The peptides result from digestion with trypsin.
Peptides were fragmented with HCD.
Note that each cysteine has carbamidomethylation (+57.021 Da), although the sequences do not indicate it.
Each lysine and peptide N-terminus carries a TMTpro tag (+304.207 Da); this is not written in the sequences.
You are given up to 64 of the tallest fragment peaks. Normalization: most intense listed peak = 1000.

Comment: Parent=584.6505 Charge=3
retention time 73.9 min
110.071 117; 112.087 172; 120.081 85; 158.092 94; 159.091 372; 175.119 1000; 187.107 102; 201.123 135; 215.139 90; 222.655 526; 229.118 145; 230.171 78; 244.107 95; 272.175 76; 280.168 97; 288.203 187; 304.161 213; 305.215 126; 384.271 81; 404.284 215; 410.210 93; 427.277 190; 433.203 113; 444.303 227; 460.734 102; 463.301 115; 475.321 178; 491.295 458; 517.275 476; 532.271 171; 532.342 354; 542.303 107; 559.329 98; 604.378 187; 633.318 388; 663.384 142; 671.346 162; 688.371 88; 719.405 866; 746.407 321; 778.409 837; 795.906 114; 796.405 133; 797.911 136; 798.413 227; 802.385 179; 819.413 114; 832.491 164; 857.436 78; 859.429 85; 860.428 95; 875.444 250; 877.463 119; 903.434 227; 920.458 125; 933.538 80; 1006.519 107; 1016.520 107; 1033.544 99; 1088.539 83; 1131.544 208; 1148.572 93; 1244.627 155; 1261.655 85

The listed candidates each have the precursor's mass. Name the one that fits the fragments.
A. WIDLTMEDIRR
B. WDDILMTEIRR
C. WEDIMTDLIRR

WIDLTMEDIRR (A).

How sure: 99%
Peaks accounted for: immonium R-NH3 = 112.087, y1-NH3 = 158.092, immonium W = 159.091, y1 = 175.119, int ID-CO = 201.123, int LT = 215.139, y3^2 = 222.655, int ID = 229.118, y4^2 = 280.168, intact tag = 305.215, y6^2 = 410.210, y3-NH3 = 427.277, y3 = 444.303, y7^2 = 460.734, a1 = 463.301, b1 = 491.295, y8^2 = 517.275, y4-NH3 = 542.303, y4 = 559.329, b2 = 604.378, y5-NH3 = 671.346, y5 = 688.371, b3 = 719.405, y6-NH3 = 802.385, y6 = 819.413, b4 = 832.491, y7-NH3 = 903.434, y7 = 920.458, b5 = 933.538, y8-NH3 = 1016.520, y8 = 1033.544, y9-NH3 = 1131.544, y9 = 1148.572, y10-NH3 = 1244.627, y10 = 1261.655